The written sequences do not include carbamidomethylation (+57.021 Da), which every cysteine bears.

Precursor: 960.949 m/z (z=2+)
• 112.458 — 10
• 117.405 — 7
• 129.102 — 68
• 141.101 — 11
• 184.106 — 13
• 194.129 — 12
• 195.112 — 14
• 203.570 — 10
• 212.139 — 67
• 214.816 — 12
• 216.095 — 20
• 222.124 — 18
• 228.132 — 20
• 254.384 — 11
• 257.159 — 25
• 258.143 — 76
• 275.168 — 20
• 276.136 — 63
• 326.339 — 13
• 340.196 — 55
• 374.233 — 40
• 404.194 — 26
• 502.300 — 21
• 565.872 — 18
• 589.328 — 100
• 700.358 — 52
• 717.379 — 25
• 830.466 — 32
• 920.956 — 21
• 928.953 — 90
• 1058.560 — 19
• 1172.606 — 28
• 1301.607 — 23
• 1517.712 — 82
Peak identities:
- 275.168: y2
- 374.233: y3
- 502.300: y4
- 589.328: y5
- 717.379: y6
- 830.466: y7
- 1058.560: y9
- 1172.606: y10
- 1517.712: y13
- 276.136: b2
- 404.194: b3
- 129.102: y1-H2O
- 257.159: y2-H2O
- 258.143: y2-NH3
- 700.358: y6-NH3
- 212.139: b2-CH4SO
- 340.196: b3-CH4SO
- 928.953: prec-CH4SO^2+
- 216.095: int(QS)
- 228.132: int(NL)
Possible peptides:
1. M[+15.9949]KQSEENNNLQSQVQK 99%
Modifications: oxidation on M1 | Elemental formula: C76H129N25O31S | Calculated monoisotopic mass: 1919.9007 Da | Cleavages seen: 10 of 15 | Protein match: Retrotransposon-derived protein PEG10 (PEG10, Q86TG7) | Location: 21-36 | Taxon: Homo sapiens | Precursor neutral mass: 1919.883 Da | Residues the ladder does not order: M1-K2, S4-E6, Q15-K16

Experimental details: The sample comes from Homo sapiens. Precursor fragmentation: HCD.